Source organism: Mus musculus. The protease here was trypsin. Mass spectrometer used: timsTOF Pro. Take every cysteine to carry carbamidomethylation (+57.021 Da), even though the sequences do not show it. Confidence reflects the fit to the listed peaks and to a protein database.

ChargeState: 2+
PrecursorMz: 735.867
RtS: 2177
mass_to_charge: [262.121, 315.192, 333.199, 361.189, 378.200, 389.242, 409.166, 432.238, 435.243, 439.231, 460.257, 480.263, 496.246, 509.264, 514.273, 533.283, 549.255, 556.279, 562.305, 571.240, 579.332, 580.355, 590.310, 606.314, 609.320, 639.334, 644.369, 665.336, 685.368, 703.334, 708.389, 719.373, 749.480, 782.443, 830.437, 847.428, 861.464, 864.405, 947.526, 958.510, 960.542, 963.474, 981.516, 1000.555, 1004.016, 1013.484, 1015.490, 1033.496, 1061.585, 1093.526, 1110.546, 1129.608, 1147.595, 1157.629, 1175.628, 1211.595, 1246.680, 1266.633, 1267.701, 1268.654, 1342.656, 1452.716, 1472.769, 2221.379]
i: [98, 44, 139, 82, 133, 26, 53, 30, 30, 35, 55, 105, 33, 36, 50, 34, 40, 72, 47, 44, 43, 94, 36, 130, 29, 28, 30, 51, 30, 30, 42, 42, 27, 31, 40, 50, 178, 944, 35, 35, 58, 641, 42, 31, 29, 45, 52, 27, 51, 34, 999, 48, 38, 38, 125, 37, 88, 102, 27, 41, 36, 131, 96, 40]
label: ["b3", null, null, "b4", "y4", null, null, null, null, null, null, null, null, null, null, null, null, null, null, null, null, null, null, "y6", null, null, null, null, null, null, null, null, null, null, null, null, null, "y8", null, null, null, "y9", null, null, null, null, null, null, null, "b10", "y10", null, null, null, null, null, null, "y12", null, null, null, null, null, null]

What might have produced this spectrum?
1. GFGVFVEEVESGSK - secure

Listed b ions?
b3, b4 and b10.

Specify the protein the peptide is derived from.
Rap guanine nucleotide exchange factor (GEF) 6 (Rapgef6, Q5NCJ1), residues 553 to 566.